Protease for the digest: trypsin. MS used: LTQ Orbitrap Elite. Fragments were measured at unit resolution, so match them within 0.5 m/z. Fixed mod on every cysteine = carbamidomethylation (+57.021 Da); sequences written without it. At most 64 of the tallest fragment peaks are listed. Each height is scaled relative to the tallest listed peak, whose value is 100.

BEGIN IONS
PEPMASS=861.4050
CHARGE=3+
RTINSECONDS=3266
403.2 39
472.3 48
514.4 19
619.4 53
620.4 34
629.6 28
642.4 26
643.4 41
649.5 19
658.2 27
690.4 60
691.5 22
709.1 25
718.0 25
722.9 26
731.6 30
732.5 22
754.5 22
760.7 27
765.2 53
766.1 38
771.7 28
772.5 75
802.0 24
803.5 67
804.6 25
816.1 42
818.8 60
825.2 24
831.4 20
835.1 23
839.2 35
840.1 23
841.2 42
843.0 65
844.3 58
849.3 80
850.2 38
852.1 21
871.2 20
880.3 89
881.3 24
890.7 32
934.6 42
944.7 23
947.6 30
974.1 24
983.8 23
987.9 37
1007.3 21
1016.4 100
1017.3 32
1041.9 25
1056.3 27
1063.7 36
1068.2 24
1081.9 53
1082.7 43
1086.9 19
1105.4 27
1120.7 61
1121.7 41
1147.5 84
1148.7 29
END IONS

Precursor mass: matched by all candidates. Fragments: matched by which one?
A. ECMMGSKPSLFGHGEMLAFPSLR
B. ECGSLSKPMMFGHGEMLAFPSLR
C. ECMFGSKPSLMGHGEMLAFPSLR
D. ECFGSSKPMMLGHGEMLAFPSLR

Best fit: A
b and y ion matches: 20 for A, 16 for B, 18 for C and 15 for D.

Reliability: secure
Peak labels: 472.3 [y4], 619.4 [y5], 629.6 [y11(2+)], 658.2 [y12(2+)], 690.4 [y6], 691.5 [y6 isotope], 731.6 [y13(2+)], 760.7 [b14(2+)], 803.5 [y7], 804.6 [y7 isotope], 825.2 [b15(2+)], 831.4 [y15(2+)], 871.2 [y16-H2O(2+)], 880.3 [y16(2+)], 890.7 [b16(2+)], 934.6 [y8], 987.9 [y18(2+)], 1016.4 [y19(2+)], 1056.3 [b19(2+)], 1063.7 [y9], 1081.9 [y20(2+)], 1120.7 [y10], 1121.7 [y10 isotope], 1147.5 [y21(2+)]